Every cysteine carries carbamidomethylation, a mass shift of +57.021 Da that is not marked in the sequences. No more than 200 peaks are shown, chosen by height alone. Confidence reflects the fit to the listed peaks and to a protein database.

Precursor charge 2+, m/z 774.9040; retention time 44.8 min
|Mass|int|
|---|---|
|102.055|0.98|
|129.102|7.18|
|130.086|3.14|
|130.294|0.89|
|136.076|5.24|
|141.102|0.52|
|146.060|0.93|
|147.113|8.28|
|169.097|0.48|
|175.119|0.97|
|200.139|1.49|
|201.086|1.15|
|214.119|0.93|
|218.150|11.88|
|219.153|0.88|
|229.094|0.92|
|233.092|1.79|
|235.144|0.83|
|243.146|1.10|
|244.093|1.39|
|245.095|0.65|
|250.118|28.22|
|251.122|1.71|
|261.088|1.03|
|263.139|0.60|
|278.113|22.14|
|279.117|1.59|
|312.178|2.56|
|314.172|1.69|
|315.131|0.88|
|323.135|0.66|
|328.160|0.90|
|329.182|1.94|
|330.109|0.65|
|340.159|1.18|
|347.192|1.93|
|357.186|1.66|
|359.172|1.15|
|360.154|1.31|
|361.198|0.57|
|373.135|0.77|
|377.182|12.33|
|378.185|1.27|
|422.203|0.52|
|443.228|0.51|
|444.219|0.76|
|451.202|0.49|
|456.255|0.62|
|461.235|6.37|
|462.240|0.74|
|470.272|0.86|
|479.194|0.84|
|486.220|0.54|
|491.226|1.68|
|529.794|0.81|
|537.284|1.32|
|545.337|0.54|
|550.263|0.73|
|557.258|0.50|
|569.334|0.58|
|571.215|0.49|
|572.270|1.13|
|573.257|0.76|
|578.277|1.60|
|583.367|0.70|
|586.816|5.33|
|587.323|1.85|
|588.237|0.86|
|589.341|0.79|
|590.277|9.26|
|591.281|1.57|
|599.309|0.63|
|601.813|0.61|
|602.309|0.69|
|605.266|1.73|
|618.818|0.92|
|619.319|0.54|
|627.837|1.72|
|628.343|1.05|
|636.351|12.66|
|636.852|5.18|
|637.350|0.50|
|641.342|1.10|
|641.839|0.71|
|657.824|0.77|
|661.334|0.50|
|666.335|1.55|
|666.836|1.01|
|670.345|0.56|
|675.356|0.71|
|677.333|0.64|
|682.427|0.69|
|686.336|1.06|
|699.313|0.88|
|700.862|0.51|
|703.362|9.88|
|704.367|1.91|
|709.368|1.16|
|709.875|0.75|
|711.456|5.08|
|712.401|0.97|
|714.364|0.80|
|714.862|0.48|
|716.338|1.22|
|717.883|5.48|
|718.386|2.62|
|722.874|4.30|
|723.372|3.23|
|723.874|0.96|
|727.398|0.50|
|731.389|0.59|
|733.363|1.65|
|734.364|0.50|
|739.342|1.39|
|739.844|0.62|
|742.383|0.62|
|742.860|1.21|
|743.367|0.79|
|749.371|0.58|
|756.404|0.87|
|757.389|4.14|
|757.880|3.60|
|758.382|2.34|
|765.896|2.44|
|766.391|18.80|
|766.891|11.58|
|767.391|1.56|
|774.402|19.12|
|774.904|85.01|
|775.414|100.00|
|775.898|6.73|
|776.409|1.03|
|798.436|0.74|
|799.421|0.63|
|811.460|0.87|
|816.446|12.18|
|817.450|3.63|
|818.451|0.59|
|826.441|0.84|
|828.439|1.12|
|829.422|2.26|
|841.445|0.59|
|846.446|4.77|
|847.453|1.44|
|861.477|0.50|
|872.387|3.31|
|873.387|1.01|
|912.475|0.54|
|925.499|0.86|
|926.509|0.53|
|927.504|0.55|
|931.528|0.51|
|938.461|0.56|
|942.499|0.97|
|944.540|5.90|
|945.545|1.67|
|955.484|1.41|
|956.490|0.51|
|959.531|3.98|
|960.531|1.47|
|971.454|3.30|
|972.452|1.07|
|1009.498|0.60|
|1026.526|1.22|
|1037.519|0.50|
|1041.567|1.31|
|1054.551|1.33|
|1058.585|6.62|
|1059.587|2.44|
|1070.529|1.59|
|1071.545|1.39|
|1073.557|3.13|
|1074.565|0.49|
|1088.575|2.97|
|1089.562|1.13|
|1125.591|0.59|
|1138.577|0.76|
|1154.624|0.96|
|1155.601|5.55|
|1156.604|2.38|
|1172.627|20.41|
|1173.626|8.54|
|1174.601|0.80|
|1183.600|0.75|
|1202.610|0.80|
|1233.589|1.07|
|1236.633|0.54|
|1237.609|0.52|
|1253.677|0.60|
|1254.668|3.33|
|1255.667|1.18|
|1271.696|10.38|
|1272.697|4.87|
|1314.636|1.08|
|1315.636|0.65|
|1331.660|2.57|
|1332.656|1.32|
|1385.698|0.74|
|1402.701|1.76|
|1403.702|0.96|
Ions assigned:
147.11 → y1
218.15 → y2
347.19 → y3
461.24 → y4
590.28 → y5
703.36 → y6
816.45 → y7
944.54 → y8
1058.59 → y9
529.79 → y9^2+
1172.63 → y10
586.82 → y10^2+
1271.70 → y11
636.35 → y11^2+
717.88 → y12^2+
278.11 → b2
377.18 → b3
491.23 → b4
605.27 → b5
733.36 → b6
846.45 → b7
959.53 → b8
1088.58 → b9
1202.61 → b10
601.81 → b10^2+
1331.66 → b11
666.34 → b11^2+
1402.70 → b12
129.10 → y1-H2O
130.09 → y1-NH3
200.14 → y2-H2O
329.18 → y3-H2O
443.23 → y4-H2O
572.27 → y5-H2O
573.26 → y5-NH3
686.34 → y6-NH3
798.44 → y7-H2O
799.42 → y7-NH3
1154.62 → y10-H2O
1155.60 → y10-NH3
1253.68 → y11-H2O
1254.67 → y11-NH3
627.84 → y11-NH3^2+
709.37 → y12-NH3^2+
261.09 → b2-NH3
359.17 → b3-H2O
360.15 → b3-NH3
588.24 → b5-NH3
716.34 → b6-NH3
828.44 → b7-H2O
829.42 → b7-NH3
942.50 → b8-NH3
1071.55 → b9-NH3
1314.64 → b11-NH3
657.82 → b11-NH3^2+
250.12 → a2
818.45 → a7
765.90 → p-H2O^2+
766.39 → p-NH3^2+
774.90 → p^2+
201.09 → internal-EA
214.12 → internal-VN
229.09 → internal-NN
235.14 → internal-YV-CO
243.15 → internal-NK
244.09 → internal-EN
263.14 → internal-YV
315.13 → internal-NEA
328.16 → internal-VNN
357.19 → internal-NNK
373.14 → internal-ENE
456.26 → internal-VNNK
470.27 → internal-NNKL
486.22 → internal-IENE
102.06 → E immonium
136.08 → Y immonium
219.15 → y2 iso1
251.12 → a2 iso1
279.12 → b2 iso1
378.19 → b3 iso1
462.24 → y4 iso1
587.32 → y10^2+ iso1
591.28 → y5 iso1
628.34 → y11-NH3^2+ iso1
636.85 → y11^2+ iso1
637.35 → y11^2+ iso2
666.84 → b11^2+ iso1
704.37 → y6 iso1
709.88 → y12-NH3^2+ iso1
718.39 → y12^2+ iso1
734.36 → b6 iso1
766.89 → p-NH3^2+ iso1
767.39 → p-NH3^2+ iso2
817.45 → y7 iso1
847.45 → b7 iso1
945.55 → y8 iso1
960.53 → b8 iso1
1059.59 → y9 iso1
1156.60 → y10-NH3 iso1
1173.63 → y10 iso1
1255.67 → y11-NH3 iso1
1272.70 → y11 iso1
1315.64 → b11-NH3 iso1
1332.66 → b11 iso1
1403.70 → b12 iso1
Ranked matches:
1) NYVNNKLIENEAK - 0.99
Theoretical neutral mass: 1547.7944 Da; Precursor error: -0.6 ppm; Bonds covered: 12 of 12; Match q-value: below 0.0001; Order not shown by the fragments: none

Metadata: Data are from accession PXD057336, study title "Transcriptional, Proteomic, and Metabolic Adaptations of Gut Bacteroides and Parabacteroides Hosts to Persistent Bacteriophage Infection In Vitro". The proteins underwent trypsin digestion. The mass spectrometer used was Orbitrap Exploris 480, with HCD as the fragmentation method.